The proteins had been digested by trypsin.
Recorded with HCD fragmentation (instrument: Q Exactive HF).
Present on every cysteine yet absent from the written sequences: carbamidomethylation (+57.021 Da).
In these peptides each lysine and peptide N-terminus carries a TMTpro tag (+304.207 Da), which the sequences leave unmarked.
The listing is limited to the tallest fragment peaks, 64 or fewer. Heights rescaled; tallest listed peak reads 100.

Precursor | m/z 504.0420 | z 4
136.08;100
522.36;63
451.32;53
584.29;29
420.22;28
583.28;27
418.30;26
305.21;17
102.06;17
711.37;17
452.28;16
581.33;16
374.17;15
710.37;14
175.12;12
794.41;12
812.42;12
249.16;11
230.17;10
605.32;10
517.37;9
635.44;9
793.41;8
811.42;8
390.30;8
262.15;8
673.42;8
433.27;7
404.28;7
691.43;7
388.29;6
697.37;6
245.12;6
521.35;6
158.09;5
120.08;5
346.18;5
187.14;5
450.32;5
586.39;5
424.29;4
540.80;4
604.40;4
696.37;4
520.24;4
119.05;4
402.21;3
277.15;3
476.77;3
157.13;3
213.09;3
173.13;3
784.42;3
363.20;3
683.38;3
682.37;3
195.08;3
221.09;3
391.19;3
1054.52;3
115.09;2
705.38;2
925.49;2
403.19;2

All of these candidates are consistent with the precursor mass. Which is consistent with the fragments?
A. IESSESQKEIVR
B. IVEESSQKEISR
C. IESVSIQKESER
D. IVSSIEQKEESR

Option D: IVSSIEQKEESR. The counts of b and y ions that match are 2 for A, 4 for B, 6 for C and 12 for D.

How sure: 99%
Fragment ions: 102.06 = imm. E, 158.09 = y1-NH3, 175.12 = y1, 245.12 = y2-NH3, 262.15 = y2, 305.21 = cleaved tag, 374.17 = y3-NH3, 390.30 = a1, 391.19 = y3, 418.30 = b1, 476.77 = y5 2+, 517.37 = b2, 520.24 = y4, 540.80 = y6 2+, 586.39 = b3-H2O, 604.40 = b3, 605.32 = y7 2+, 673.42 = b4-H2O, 691.43 = b4, 705.38 = y9 2+